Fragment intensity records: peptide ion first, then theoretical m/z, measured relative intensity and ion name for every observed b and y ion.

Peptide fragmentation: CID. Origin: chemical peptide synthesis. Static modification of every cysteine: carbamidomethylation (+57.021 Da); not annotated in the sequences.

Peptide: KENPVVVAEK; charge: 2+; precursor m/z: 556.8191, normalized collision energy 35
(984.536, 100) = y9,(855.493, 92) = y8,(741.451, 87) = y7,(966.525, 33) = b9,(347.193, 31) = y3,(446.261, 29) = y4,(766.446, 28) = b7,(667.377, 21) = b6,
(837.483, 20) = b8,(258.145, 19) = b2,(545.329, 16) = y5,(372.188, 12) = b3,(276.155, 9) = y2,(644.398, 6) = y6,(568.309, 5) = b5,(371.229, 4) = y7^2,
(428.250, 4) = y8^2,(383.727, 3) = b7^2,(419.245, 3) = b8^2,(334.192, 2) = b6^2,(469.241, 1) = b4,(284.658, 1) = b5^2,(483.766, 1) = b9^2,(322.703, 1) = y6^2,
(273.168, 1) = y5^2

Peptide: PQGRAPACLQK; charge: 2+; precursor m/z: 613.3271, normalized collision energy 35
(540.274, 100) = b10^2,(951.483, 64) = b9,(548.286, 61) = y4,(1079.542, 49) = b10,(476.245, 32) = b9^2,(678.368, 31) = b7,(716.376, 31) = y6,(510.278, 30) = b5,
(564.801, 29) = y10^2,(419.703, 27) = b8^2,(500.771, 26) = y9^2,(1000.536, 25) = y9,(838.399, 22) = b8,(439.241, 19) = b4,(607.331, 18) = b6,(787.413, 17) = y7,
(388.255, 17) = y3,(226.119, 15) = b2,(275.171, 12) = y2,(472.261, 11) = y8^2,(394.210, 5) = y7^2,(1128.594, 3) = y10,(339.688, 3) = b7^2,(283.140, 3) = b3,
(619.323, 3) = y5,(310.165, 2) = y5^2,(943.514, 2) = y8,(304.169, 2) = b6^2

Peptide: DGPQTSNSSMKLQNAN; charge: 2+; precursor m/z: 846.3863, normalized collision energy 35
(780.360, 100) = b15^2,(1374.632, 55) = b13,(744.841, 43) = b14^2,(760.362, 42) = y14^2,(687.378, 39) = y6,(687.820, 39) = b13^2,(1246.573, 34) = b12,(1193.558, 31) = y11,
(788.873, 31) = y15^2,(1133.489, 24) = b11,(1005.394, 21) = b10,(905.451, 20) = y8,(992.483, 20) = y9,(1106.526, 17) = y10,(559.283, 16) = y5,(818.419, 16) = y7,
(1294.606, 12) = y12,(787.322, 11) = b8,(318.141, 11) = y3,(499.215, 11) = b5,(446.199, 11) = y4,(700.290, 11) = b7,(398.167, 8) = b4,(874.354, 6) = b9,
(586.247, 5) = b6,(623.790, 3) = b12^2,(597.283, 2) = y11^2,(567.248, 1) = b11^2,(1488.675, 1) = b14,(270.108, 1) = b3,(453.229, 1) = y8^2,(1559.712, 1) = b15,
(1422.664, 1) = y13

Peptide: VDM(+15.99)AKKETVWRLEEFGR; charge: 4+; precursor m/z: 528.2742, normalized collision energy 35
(671.007, 100) = y16^3,(508.251, 30) = y4,(546.783, 17) = y8^2,(596.317, 16) = y9^2,(583.653, 15) = y14^3,(646.841, 13) = y10^2,(711.362, 11) = y11^2,(517.276, 9) = y12^3,
(626.985, 7) = b15^3,(775.410, 6) = y12^2,(453.743, 5) = y7^2,(454.240, 5) = b11^3,(509.766, 5) = b9^2,(689.365, 4) = b6,(409.707, 4) = b7^2,(559.974, 4) = y13^3,
(577.963, 4) = b14^3,(379.209, 4) = y3,(215.103, 3) = b2,(637.294, 2) = y5,(460.231, 2) = b8^2,(362.138, 2) = b3,(874.976, 1) = y14^2,(433.175, 1) = b4,
(561.270, 1) = b5,(345.186, 1) = b6^2,(839.457, 1) = y13^2,(750.378, 1) = y6,(397.880, 1) = y9^3,(818.408, 1) = b7,(645.993, 1) = b16^3,(866.440, 1) = b14^2,
(919.455, 1) = b8,(364.858, 1) = y8^3,(175.119, 1) = y1,(491.934, 1) = b12^3,(474.577, 1) = y11^3,(534.948, 1) = b13^3,(302.831, 1) = y7^3,(232.140, 1) = y2,
(340.179, 1) = b9^3,(431.563, 1) = y10^3,(737.398, 1) = b12^2,(801.919, 1) = b13^2,(230.460, 1) = b6^3,(319.151, 1) = y5^2,(190.108, 1) = y3^2,(281.139, 1) = b5^2,
(906.479, 1) = y7,(968.485, 1) = b16^2,(1018.524, 1) = b9

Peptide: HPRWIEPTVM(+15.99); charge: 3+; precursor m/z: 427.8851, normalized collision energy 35
(558.801, 100) = b9^2,(166.053, 36) = y1,(509.267, 10) = b8^2,(410.217, 7) = b6^2,(265.122, 3) = y2,(391.220, 1) = b3,(235.119, 1) = b2,(690.383, 1) = b5,
(819.426, 1) = b6,(345.695, 1) = b5^2,(572.795, 1) = y9^2,(463.222, 1) = y4,(366.169, 1) = y3,(577.299, 1) = b4,(458.743, 1) = b7^2,(705.349, 1) = y6,
(592.265, 1) = y5,(289.153, 1) = b4^2,(524.268, 1) = y8^2,(1017.526, 1) = b8,(196.114, 1) = b3^2,(1047.529, 1) = y8,(891.428, 1) = y7

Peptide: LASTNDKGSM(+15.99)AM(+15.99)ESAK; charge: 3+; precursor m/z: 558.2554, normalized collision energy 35
(744.819, 100) = y14^2,(546.753, 55) = b11^2,(650.779, 14) = y12^2,(780.337, 12) = y15^2,(185.128, 8) = b2,(701.303, 8) = y13^2,(593.758, 4) = y11^2,(652.297, 4) = y6,
(400.170, 1) = y7^2,(272.160, 1) = b3,(536.244, 1) = y10^2,(581.260, 1) = y5,(434.225, 1) = y4,(305.182, 1) = y3,(763.827, 1) = b15^2,(799.332, 1) = y7,
(728.308, 1) = b14^2,(472.197, 1) = y9^2,(511.235, 1) = b10^2,(943.386, 1) = y9,(443.686, 1) = y8^2,(684.792, 1) = b13^2,(373.208, 1) = b4,(487.251, 1) = b5,
(874.427, 1) = b9,(602.278, 1) = b6,(437.717, 1) = b9^2,(730.373, 1) = b7,(787.394, 1) = b8,(620.271, 1) = b12^2,(218.150, 1) = y2,(886.365, 1) = y8,
(1071.481, 1) = y10,(1021.462, 1) = b10,(394.201, 1) = b8^2,(1186.508, 1) = y11,(1092.499, 1) = b11

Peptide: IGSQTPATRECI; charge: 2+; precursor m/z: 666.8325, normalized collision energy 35
(846.414, 100) = y7,(601.285, 35) = b11^2,(947.461, 26) = y8,(610.290, 18) = y11^2,(487.251, 12) = b5,(581.780, 11) = y10^2,(577.276, 10) = y4,(1041.532, 9) = b10,
(678.324, 8) = y5,(538.264, 8) = y9^2,(386.203, 7) = b4,(912.490, 6) = b9,(584.304, 5) = b6,(292.133, 4) = y2,(474.234, 4) = y8^2,(521.270, 4) = b10^2,
(756.389, 3) = b8,(749.361, 3) = y6,(655.341, 3) = b7,(1075.520, 2) = y9,(456.749, 2) = b9^2,(421.175, 2) = y3,(258.145, 1) = b3,(375.184, 1) = y6^2,
(1162.552, 1) = y10,(1201.563, 1) = b11,(1219.574, 1) = y11

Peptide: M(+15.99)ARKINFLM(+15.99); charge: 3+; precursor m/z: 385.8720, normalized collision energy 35
(495.781, 100) = b8^2,(166.053, 15) = y1,(439.239, 5) = b7^2,(503.276, 3) = b4,(504.787, 3) = y8^2,(375.181, 2) = b3,(279.137, 1) = y2,(426.206, 1) = y3,
(469.268, 1) = y7^2,(616.360, 1) = b5,(308.684, 1) = b5^2,(219.080, 1) = b2,(730.403, 1) = b6,(540.249, 1) = y4,(252.142, 1) = b4^2,(653.333, 1) = y5,
(391.217, 1) = y6^2,(188.094, 1) = b3^2,(877.471, 1) = b7,(781.428, 1) = y6

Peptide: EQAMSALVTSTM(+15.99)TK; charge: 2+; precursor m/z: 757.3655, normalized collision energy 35
(684.323, 100) = y6,(783.392, 60) = y7,(583.276, 48) = y5,(896.476, 40) = y8,(1054.545, 37) = y10,(731.339, 31) = b7,(967.513, 21) = y9,(830.408, 19) = b8,
(496.244, 19) = y4,(1256.622, 19) = y12,(931.455, 15) = b9,(1185.585, 10) = y11,(618.255, 10) = b6,(1266.570, 8) = b12,(628.815, 7) = y12^2,(248.160, 7) = y2,
(395.196, 7) = y3,(1018.487, 7) = b10,(1367.618, 6) = b13,(547.218, 5) = b5,(460.186, 5) = b4,(593.296, 4) = y11^2,(329.146, 3) = b3,(1119.535, 3) = b11,
(484.260, 3) = y9^2,(258.108, 2) = b2,(1384.681, 2) = y13,(527.776, 1) = y10^2

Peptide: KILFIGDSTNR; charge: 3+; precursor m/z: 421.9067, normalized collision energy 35
(502.339, 100) = b4,(615.423, 65) = b5,(437.755, 49) = b8^2,(336.726, 49) = b6^2,(308.215, 44) = b5^2,(325.149, 31) = y6^2,(390.210, 31) = y3,(477.242, 29) = y4,
(649.290, 29) = y6,(394.239, 23) = b7^2,(355.270, 23) = b3,(672.444, 21) = b6,(592.269, 20) = y5,(455.225, 19) = y8^2,(289.162, 18) = y2,(296.638, 15) = y5^2,
(239.124, 13) = y4^2,(381.691, 11) = y7^2,(488.279, 9) = b9^2,(787.471, 7) = b7,(511.767, 5) = y9^2,(242.186, 4) = b2,(568.309, 4) = y10^2,(545.301, 3) = b10^2,
(175.119, 2) = y1,(195.608, 2) = y3^2,(874.503, 1) = b8,(178.139, 1) = b3^2,(251.673, 1) = b4^2,(762.374, 1) = y7,(145.085, 1) = y2^2